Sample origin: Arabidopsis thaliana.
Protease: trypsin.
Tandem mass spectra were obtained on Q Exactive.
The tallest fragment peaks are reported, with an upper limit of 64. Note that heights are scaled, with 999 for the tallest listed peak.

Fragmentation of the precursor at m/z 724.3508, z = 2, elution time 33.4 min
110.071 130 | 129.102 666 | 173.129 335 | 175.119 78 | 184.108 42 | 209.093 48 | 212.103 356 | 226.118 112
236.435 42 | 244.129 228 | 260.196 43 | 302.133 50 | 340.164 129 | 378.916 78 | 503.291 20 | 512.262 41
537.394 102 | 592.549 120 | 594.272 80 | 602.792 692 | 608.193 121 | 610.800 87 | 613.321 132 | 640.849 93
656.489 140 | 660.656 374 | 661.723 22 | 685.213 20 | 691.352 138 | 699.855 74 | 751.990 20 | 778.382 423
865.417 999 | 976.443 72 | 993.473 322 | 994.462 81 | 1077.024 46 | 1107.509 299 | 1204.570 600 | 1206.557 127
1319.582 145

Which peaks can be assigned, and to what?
[(175.12, "y1 +R"), (503.29, "y4 +SIQ"), (691.35, "y6 +GM"), (778.38, "y7 +S"), (865.42, "y8 +S"), (993.47, "y9 +Q"), (1107.51, "y10 +N"), (1204.57, "y11 +P"), (602.79, "y11^2"), (1319.58, "y12 +D"), (244.13, "b2 +KD"), (976.44, "y9-NH3"), (594.27, "y11-NH3^2"), (226.12, "b2-H2O"), (184.11, "PN-CO internal"), (212.10, "PN internal")]

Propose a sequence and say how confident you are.
KDPNQSSGMSIQR
Match probability: 0.99
Other candidates: none

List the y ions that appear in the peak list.
y1, y4, y6, y7, y8, y9, y10, y11 and y12.

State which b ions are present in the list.
b2.

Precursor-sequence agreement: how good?
Referenced to the computed m/z of 724.3515, the error is -1.0 ppm.